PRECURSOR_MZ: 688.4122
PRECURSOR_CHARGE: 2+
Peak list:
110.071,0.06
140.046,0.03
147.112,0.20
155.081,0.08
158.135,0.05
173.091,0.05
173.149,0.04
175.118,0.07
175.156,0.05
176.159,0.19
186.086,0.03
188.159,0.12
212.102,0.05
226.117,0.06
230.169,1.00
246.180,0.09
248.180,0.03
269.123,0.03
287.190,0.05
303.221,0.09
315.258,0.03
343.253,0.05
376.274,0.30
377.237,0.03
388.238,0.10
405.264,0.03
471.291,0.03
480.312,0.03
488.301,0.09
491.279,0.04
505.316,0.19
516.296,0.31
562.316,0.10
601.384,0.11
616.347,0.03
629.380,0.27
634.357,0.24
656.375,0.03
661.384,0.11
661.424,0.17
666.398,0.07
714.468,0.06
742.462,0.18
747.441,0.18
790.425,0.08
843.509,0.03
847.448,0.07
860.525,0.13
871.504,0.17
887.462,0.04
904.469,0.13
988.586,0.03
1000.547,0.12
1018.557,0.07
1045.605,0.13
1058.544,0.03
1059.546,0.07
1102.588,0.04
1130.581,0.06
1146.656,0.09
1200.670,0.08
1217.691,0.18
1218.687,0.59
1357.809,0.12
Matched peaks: {"230.17": "intact tag", "303.22": "a_1", "376.27": "y_1", "388.24": "b_2", "488.30": "a_3", "505.32": "y_2", "516.30": "b_3", "601.38": "a_4", "616.35": "y_3-H2O", "629.38": "b_4", "634.36": "y_3", "714.47": "a_5", "742.46": "b_5", "747.44": "y_4", "843.51": "a_6", "860.53": "y_5", "871.50": "b_6", "988.59": "y_6", "1000.55": "b_7", "1045.61": "y_7"}
Candidate sequences: {"(+229.16)-TGQLIEEK(+229.16)": "99%"}
Modified residues: a TMT 6/10/11-plex tag on the N-terminus and a TMT 6/10/11-plex tag on K8
Precursor error: -1.9 ppm
Backbone bonds with an ion: 7 of 7
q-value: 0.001
Protein match: guanylate cyclase (NEMVEDRAFT_v1g126382, A7SPS8)
Position in protein: 102-109
Stretches of unproven order: none

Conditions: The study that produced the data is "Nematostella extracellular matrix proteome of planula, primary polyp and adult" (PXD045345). Sample: Nematostella vectensis. Sample details: material: decellularized mesoglea (extracellular matrix). Peptides were generated by digestion with trypsin. Data were collected on Q Exactive.